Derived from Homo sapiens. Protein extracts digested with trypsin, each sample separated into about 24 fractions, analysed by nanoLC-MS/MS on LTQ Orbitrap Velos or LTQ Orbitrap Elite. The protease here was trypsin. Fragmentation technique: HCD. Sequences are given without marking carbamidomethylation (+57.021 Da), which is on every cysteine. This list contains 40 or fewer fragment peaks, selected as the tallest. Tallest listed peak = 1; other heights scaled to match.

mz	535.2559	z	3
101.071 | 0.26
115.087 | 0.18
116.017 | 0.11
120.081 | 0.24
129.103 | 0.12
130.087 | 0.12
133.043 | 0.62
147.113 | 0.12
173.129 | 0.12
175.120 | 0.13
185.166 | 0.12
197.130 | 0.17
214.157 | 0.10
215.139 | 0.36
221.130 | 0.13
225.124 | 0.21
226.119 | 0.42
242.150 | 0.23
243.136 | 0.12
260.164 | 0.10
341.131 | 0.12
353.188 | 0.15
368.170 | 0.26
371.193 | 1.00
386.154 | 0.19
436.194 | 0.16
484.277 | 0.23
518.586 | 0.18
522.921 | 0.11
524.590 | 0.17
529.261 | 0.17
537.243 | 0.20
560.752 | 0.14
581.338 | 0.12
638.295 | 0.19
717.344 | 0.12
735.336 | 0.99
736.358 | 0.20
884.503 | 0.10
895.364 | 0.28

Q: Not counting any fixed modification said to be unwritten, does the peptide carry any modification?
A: Yes, the peptide is modified: acetylation on the N-terminus.

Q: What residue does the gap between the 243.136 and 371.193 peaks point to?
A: They sit 128.057 apart, and that matches glutamine (Q) (residue mass 128.059).

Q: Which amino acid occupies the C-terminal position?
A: Lysine, K.

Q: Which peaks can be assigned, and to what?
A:
101.071 → Q immonium
129.103 → y1-H2O
130.087 → y1-NH3
133.043 → C(cam) immonium
147.113 → y1
214.157 → LQ-CO internal
215.139 → a2
225.124 → b2-H2O
226.119 → PQ internal
242.150 → LQ internal
243.136 → b2
353.188 → b3-H2O
368.170 → y6 2+
371.193 → b3
386.154 → PQC internal
436.194 → y3
484.277 → b4
537.243 → y4
560.752 → y9 2+
581.338 → b5
735.336 → y6
895.364 → y7

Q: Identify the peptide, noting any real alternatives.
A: [+42.0106]-SLQIPQCPTTCEK [0.99]

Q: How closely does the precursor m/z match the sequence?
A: With a calculated m/z of 535.2533, the error comes to +4.8 ppm.

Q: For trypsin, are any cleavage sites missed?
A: No, none.

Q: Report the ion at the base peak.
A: The peak at m/z 371.193 is b3: the first 3 residues (SLQ), charge 1+.

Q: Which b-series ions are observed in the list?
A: b2, b3, b4 and b5.